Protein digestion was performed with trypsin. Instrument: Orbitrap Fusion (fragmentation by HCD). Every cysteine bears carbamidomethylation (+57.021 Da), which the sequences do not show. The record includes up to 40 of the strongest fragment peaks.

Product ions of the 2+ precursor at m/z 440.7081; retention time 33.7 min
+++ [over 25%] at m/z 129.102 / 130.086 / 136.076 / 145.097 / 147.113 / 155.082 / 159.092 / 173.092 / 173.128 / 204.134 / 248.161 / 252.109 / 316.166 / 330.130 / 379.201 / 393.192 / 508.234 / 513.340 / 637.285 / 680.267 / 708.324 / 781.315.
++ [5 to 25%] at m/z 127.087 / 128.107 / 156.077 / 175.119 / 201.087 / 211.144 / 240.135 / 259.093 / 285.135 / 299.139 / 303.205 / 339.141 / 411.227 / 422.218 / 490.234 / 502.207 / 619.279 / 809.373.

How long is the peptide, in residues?
It has 8 residues.

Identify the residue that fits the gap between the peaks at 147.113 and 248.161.
The gap amounts to 101.048; the matching residue is threonine (T) at residue mass 101.048.

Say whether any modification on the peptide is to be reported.
The answer is no.

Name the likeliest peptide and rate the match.
  ATAEEMTK	confident, 99%

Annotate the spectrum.
m/z 129.102: y1-H2O
m/z 130.086: y1-NH3
m/z 145.097: a2
m/z 147.113: y1
m/z 155.082: b2-H2O
m/z 173.092: b2
m/z 201.087: internal AE
m/z 248.161: y2
m/z 259.093: internal EE
m/z 330.130: internal AEE
m/z 379.201: y3
m/z 490.234: y4-H2O
m/z 619.279: y5-H2O
m/z 637.285: y5
m/z 708.324: y6
m/z 809.373: y7

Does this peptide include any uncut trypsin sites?
It has none.

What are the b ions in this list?
b2.

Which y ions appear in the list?
y1, y2, y3, y5, y6 and y7.